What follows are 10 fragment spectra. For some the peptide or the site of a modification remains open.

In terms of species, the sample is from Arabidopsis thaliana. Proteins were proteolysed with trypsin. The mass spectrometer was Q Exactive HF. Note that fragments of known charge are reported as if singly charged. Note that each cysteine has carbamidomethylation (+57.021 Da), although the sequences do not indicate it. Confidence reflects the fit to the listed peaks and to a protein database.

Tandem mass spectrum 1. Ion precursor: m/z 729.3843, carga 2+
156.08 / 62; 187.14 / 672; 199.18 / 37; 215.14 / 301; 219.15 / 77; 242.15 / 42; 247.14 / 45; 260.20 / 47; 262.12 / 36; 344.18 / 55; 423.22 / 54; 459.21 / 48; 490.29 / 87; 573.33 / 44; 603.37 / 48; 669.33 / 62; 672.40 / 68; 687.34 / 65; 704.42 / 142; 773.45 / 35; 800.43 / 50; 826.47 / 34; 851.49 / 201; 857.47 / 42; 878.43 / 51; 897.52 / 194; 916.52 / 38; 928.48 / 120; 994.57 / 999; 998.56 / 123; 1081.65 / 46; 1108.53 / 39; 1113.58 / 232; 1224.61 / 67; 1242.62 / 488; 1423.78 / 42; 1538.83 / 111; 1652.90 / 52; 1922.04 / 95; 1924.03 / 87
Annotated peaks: y2 = 260.20 | y4 = 490.29 | y5 = 603.37 | y6 = 704.42 | y7 = 851.49 | y8 = 998.56 | y9 = 1113.58 | y10 = 1242.62 | b2 = 215.14 | b3 = 344.18 | b4 = 459.21 | y10-18 = 1224.61 | a2 = 187.14
Possible sequences: {"TLEDFFTLTEIK selected as M+1": "99%"}

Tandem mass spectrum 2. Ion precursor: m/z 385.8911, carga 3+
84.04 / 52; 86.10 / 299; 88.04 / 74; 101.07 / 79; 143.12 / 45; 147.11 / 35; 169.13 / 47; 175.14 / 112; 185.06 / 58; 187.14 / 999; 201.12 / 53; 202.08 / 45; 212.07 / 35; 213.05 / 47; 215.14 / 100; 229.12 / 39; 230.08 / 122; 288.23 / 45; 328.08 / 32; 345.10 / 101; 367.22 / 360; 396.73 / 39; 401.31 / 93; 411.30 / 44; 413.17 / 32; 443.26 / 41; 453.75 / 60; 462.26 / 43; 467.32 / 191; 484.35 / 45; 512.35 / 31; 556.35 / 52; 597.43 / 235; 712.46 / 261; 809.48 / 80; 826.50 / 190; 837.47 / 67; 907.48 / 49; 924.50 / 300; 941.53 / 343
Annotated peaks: no assignments
Possible sequences: no confident match

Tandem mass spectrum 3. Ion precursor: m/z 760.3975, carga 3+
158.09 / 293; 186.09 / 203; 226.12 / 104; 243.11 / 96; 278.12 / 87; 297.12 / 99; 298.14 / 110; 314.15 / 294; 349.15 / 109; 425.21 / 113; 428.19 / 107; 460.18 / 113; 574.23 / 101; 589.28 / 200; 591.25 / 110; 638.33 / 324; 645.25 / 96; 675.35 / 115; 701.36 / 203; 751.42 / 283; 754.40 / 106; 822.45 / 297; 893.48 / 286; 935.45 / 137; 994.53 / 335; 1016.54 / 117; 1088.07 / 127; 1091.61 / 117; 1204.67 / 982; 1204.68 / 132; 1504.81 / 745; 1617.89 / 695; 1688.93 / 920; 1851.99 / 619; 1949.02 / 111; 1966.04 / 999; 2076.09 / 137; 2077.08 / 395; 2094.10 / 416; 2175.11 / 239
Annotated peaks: y3 = 425.21 | y5 = 638.33 | y6 = 751.42 | y7 = 822.45 | y8 = 893.48 | y9 = 994.53 | y11 = 1204.67 | y14 = 1504.81 | y15 = 1617.89 | y16 = 1688.93 | y17 = 1851.99 | y18 = 1966.04 | y19 = 2094.10 | b2 = 186.09 | b3 = 314.15 | b4 = 428.19 | b5 = 591.25 | y18-17 = 1949.02 | y19-18 = 2076.09 | y19-17 = 2077.08 | b3-17 = 297.12 | b5-17 = 574.23 | a2 = 158.09 | precursor-18(3+) = 754.40 | internal-QN = 243.11 | internal-NY = 278.12 | internal-NYA = 349.15
Possible sequences: {"NAQNYAIGS(fo)KPLTAALNVYSR": "85%"}

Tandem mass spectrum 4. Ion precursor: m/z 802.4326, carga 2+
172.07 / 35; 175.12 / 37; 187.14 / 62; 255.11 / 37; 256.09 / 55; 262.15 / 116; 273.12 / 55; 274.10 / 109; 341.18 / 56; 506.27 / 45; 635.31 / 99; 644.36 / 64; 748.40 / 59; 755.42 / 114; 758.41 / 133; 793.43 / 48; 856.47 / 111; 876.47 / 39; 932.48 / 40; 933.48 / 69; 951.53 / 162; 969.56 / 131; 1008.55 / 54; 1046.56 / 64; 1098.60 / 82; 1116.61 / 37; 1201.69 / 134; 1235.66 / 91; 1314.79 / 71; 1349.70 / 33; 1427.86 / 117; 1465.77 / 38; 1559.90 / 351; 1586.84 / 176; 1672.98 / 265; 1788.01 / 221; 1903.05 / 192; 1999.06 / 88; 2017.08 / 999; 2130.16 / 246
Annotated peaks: y1 = 175.12 | y6 = 755.42 | y7 = 856.47 | y8 = 969.56 | y9 = 1098.60 | y10 = 1235.66 | y11 = 1349.70 | b4 = 506.27 | b5 = 635.31 | b6 = 748.40 | precursor-18(2+) = 793.43
Possible sequences: {"(fo)-LLNHEITPCLPLR": "85%"}

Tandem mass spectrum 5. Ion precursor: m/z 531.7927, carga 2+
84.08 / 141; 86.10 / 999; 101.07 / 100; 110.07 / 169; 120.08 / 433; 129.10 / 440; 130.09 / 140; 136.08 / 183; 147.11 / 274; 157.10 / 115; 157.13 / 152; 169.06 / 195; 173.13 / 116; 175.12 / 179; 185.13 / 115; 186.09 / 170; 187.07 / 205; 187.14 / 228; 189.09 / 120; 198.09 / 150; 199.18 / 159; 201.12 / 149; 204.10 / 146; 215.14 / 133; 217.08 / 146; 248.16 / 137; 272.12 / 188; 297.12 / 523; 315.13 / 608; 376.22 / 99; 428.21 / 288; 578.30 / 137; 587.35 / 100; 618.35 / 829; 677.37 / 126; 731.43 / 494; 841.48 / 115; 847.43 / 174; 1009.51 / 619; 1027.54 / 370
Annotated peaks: y1 = 147.11 | y4 = 376.22 | y1-18 = 129.10 | y1-17 = 130.09 | y2-17 = 201.12 | Imm-K-17 = 84.08 | Imm-L/I = 86.10
Possible sequences: {"SAISTNISAAK": "60%", "GVDLVASLCK selected as M+1": "20%"}

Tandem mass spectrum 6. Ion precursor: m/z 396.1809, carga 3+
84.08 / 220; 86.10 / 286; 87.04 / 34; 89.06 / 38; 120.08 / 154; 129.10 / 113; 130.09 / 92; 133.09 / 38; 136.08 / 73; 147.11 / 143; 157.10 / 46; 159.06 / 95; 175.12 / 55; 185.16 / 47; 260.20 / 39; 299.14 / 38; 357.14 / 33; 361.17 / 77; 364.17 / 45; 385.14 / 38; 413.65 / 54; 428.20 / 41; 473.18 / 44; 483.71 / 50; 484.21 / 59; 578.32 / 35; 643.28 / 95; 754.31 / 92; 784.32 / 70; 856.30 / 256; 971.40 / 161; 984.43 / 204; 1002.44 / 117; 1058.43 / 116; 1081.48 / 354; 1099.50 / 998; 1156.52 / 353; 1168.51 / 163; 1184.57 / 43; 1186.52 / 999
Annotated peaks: y1 = 147.11 | y2 = 260.20 | y4 = 484.21 | y8 = 1002.44 | y9 = 1099.50 | b7 = 856.30 | y1-18 = 129.10 | y1-17 = 130.09 | y6-17(2+) = 364.17 | y7-18(2+) = 428.20 | y8-18 = 984.43 | y9-18 = 1081.48 | a2 = 157.10 | precursor = 1186.52 | Imm-K-17 = 84.08 | Imm-L/I = 86.10 | Imm-F = 120.08
Possible sequences: {"SPEEIFDALK + a calcium ion in place of two protons (+37.947 Da) (site open)": "90%"}

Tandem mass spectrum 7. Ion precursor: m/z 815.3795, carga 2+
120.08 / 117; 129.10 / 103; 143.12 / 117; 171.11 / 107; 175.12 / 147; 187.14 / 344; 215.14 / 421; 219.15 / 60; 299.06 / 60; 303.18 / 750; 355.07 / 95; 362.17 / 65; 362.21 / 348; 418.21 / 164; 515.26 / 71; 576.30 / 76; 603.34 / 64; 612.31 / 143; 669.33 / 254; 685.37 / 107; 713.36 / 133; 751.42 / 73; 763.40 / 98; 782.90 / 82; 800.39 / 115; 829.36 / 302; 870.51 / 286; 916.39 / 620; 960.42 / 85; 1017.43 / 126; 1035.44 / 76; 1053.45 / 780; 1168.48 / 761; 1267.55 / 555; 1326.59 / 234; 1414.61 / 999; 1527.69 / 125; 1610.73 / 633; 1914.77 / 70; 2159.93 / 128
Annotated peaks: y1 = 175.12 | y3 = 303.18 | y4 = 418.21 | y5 = 515.26 | y6 = 612.31 | y7 = 669.33 | y8 = 829.36 | y9 = 916.39 | y10 = 1053.45 | y11 = 1168.48 | y12 = 1267.55 | y13 = 1414.61 | y14 = 1527.69 | b2 = 215.14 | b3 = 362.21 | b5 = 576.30 | b6 = 713.36 | b7 = 800.39 | b8 = 960.42 | b12 = 1326.59 | y10-18 = 1035.44 | a2 = 187.14 | a6 = 685.37 | internal-FVD = 362.17 | Imm-F = 120.08
Possible sequences: {"TLFVDHSCGPPN(deam)GAR selected as M+1": "90%"}

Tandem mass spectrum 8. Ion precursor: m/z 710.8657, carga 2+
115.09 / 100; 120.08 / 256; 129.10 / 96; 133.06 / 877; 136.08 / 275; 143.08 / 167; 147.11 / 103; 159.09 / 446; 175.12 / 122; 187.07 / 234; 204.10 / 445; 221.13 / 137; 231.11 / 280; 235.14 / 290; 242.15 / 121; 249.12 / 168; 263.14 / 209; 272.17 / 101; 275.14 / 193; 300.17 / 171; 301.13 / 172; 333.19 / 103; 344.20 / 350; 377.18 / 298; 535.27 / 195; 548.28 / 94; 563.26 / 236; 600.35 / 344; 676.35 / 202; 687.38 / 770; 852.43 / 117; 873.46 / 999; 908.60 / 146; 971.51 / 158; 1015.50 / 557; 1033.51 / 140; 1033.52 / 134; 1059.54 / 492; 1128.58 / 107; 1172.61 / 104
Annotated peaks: y1 = 175.12 | y5 = 600.35 | y6 = 687.38 | y7 = 873.46 | y8 = 1059.54 | y9 = 1172.61 | b2 = 249.12 | b4 = 548.28 | b2-18 = 231.11 | a2 = 221.13 | internal-LW-28 = 272.17 | internal-LW = 300.17 | Imm-F = 120.08 | Imm-W = 159.09
Possible sequences: {"FTLWWSPTINR": "85%"}

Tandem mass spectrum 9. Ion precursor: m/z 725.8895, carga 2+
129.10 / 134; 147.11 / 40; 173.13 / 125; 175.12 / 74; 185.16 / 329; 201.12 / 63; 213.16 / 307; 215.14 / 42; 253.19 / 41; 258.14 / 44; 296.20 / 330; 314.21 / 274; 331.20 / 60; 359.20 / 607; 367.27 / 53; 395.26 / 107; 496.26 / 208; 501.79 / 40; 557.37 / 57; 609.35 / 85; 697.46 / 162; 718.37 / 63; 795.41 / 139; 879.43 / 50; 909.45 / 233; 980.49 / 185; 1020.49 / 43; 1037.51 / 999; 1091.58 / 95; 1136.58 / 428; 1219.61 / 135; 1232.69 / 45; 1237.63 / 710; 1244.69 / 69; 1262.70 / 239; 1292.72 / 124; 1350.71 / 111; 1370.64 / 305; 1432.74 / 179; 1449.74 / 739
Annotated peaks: y1 = 175.12 | y3 = 359.20 | y4 = 496.26 | y5 = 609.35 | y7 = 795.41 | y8 = 909.45 | y9 = 980.49 | y10 = 1037.51 | y11 = 1136.58 | y12 = 1237.63 | y13 = 1350.71 | b2 = 213.16 | b3 = 314.21 | b11 = 1091.58 | y10-17 = 1020.49 | y12-18 = 1219.61 | b3-18 = 296.20 | b4-18 = 395.26 | a2 = 185.16 | internal-TV-28 = 173.13 | internal-TV = 201.12 | internal-LT = 215.14 | internal-TVG = 258.14
Possible sequences: {"VLTVGANGELHPSR selected as M+1": "99%"}

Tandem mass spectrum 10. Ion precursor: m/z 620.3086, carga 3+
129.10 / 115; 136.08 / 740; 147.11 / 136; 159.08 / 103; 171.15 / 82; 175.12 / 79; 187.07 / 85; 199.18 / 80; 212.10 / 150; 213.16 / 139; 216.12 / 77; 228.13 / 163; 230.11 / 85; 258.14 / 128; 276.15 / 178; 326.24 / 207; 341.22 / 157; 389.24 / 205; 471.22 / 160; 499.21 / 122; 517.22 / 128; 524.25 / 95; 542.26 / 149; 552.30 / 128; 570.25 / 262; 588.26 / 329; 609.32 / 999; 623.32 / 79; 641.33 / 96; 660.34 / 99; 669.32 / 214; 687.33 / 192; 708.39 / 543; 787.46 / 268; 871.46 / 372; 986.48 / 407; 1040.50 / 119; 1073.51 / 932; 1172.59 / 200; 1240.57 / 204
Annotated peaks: y1 = 147.11 | y2 = 276.15 | y3 = 389.24 | y4 = 552.30 | y5 = 609.32 | y6 = 708.39 | y7 = 871.46 | y8 = 986.48 | y9 = 1073.51 | y10 = 1172.59 | b2 = 159.08 | b3 = 230.11 | b6 = 517.22 | b7 = 588.26 | b8 = 687.33 | y1-18 = 129.10 | y2-18 = 258.14 | b3-18 = 212.10 | b6-18 = 499.21 | b7-18 = 570.25 | b8-18 = 669.32 | internal-S(fo)A = 187.07 | internal-AAVV = 341.22 | Imm-Y = 136.08
Possible sequences: {"ASATS(fo)AAVVSDYVGYLEK": "55%", "ASAT(fo)SAAVVSDYVGYLEK": "35%"}